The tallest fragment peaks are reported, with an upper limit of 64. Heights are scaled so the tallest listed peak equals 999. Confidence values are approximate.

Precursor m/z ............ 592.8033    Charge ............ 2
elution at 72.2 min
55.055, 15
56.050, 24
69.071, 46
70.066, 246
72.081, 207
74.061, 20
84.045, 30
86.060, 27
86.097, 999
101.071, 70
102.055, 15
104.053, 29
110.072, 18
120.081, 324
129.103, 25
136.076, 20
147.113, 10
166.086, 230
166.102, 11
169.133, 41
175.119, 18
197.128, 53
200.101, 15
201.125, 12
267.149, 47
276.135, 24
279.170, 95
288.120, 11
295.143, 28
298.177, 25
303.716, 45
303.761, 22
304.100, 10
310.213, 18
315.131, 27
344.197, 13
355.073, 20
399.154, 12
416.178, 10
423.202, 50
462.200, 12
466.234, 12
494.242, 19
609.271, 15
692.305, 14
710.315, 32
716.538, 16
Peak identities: 166.086 [y(1)]; 279.170 [y(2)]; 295.143 [b(2)]; 423.202 [b(3)]; 494.242 [b(4)]; 609.271 [b(5)]; 710.315 [b(6)]; 692.305 [b(6)-H2O]; 267.149 [a(2)]; 169.133 [int. PV-CO]; 197.128 [int. PV]; 200.101 [int. QA]; 276.135 [int. FQ]; 288.120 [int. ADT]; 298.177 [int. TPV]; 310.213 [int. PVI]; 315.131 [int. QAD]; 416.178 [int. QADT]; 462.200 [int. FQAD]; 70.066 [imm(P)]; 72.081 [imm(V)]; 74.061 [imm(T)]; 84.045 [imm(Q-NH3)]; 86.097 [imm(L/I)]; 101.071 [imm(Q)]; 120.081 [imm(F)]
Possible peptides:
1) FFQADTPVIF	0.99
PTMs: none; Formula: C59H81N11O15; Calculated monoisotopic mass: 1183.5914 Da; Precursor error: +0.6 ppm; Share of listed intensity explained: 86%; Bond coverage: 7 of 9; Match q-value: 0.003; Source protein: Phosphoketolase (FTRO_0080320, A0A3F3H105); Protein's organism: Fructobacillus tropaeoli; Precursor neutral mass: 1183.592 Da; Peptide ends: one end was not made by the enzyme

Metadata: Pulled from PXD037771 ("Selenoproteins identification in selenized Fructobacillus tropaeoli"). The sample was sourced from Fructobacillus tropaeoli. Peptides were produced with trypsin as the protease. The peptide ions were fragmented by HCD; the mass spectrometer was Q Exactive HF.